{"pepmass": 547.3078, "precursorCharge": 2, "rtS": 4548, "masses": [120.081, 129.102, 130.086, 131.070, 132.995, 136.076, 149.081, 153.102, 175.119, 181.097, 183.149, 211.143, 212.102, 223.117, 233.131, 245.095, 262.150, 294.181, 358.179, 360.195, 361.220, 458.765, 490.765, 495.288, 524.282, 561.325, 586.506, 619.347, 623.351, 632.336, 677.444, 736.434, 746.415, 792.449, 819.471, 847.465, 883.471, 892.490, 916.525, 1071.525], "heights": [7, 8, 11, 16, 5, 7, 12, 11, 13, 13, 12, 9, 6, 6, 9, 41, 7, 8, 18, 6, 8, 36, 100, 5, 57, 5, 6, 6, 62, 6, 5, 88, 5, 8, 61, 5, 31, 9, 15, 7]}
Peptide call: LPM[+15.9949]LVYVSR, 99%
Modified residues: oxidation on M3 | Matched intensity: 77% | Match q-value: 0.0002 | Measured neutral mass: 1092.601 Da | Stretches of unproven order: none
Marked peaks:
| m/z | ion |
|---|---|
| 136.076 | immonium Y |
| 175.119 | y1 |
| 183.149 | a2 |
| 211.143 | b2 |
| 245.095 | internal-PM[+15.9949] |
| 262.150 | y2 |
| 294.181 | b3-CH4SO |
| 358.179 | b3 |
| 360.195 | internal-M[+15.9949]LV |
| 361.220 | y3 |
| 458.765 | y8-CH4SO^2+ |
| 490.765 | y8^2+ |
| 524.282 | y4 |
| 623.351 | y5 |
| 736.434 | y6 |
| 819.471 | y7-CH4SO |
| 883.471 | y7 |
| 916.525 | y8-CH4SO |

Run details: Biological source: Marchantia polymorpha. Enzyme: trypsin. Acquisition: HCD on Orbitrap Exploris 480.